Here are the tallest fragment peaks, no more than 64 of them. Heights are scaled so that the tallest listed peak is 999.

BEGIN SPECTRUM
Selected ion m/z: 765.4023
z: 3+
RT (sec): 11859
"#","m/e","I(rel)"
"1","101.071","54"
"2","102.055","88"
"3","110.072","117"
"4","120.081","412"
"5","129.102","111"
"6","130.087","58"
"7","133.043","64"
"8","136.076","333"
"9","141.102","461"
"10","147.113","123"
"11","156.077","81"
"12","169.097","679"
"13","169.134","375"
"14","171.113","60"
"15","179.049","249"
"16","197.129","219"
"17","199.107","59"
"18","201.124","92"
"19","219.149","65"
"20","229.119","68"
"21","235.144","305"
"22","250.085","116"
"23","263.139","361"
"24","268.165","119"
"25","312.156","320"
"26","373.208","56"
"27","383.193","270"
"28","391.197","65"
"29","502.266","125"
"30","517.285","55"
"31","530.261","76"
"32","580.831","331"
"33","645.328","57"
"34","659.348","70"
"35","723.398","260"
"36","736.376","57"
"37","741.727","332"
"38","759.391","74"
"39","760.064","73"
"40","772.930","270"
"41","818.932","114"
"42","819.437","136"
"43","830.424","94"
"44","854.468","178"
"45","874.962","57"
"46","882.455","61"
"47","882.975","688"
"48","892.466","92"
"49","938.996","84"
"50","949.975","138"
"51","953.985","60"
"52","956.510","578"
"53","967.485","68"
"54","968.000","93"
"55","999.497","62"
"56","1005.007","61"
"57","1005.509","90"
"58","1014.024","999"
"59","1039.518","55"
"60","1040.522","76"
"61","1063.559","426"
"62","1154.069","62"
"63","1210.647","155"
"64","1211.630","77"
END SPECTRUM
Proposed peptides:
1) APVDFGYVGIDSILEQMRRK [0.90]
Molecular formula: C102H164N28O30S
Calculated mass: 2293.1889 Da
Precursor error: -1.7 ppm
Share of listed intensity explained: 77%
Backbone bonds with an ion: 10 of 19
From protein: Septin-9 (SEPTIN9, Q9UHD8)
Protein positions: 272-291
Organism: Homo sapiens
Stretches of unproven order: G9-D11, S12-R19
Peaks accounted for:
101.071,immonium Q
102.055,immonium E
120.081,immonium F
129.102,y1-H2O
130.087,y1-NH3
136.076,immonium Y
141.102,a2
147.113,y1
169.097,b2
169.134,PV-CO internal
171.113,GI internal
197.129,PV internal
201.124,SI internal
229.119,ID internal
235.144,YV-CO internal
263.139,YV internal
268.165,b3
312.156,PVD internal
383.193,b4
502.266,a5
530.261,b5
580.831,y9++
723.398,y12++
741.727,y19+++
772.930,y13++
830.424,y6-NH3
854.468,y14++
882.975,y15++
956.510,y16++
1005.509,y17-NH3++
1014.024,y17++
1063.559,y18++

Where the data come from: Biological source: Homo sapiens. The sample: method: Q Exactive, LC-MS/MS. Proteolysis: trypsin. The data were collected using HCD fragmentation.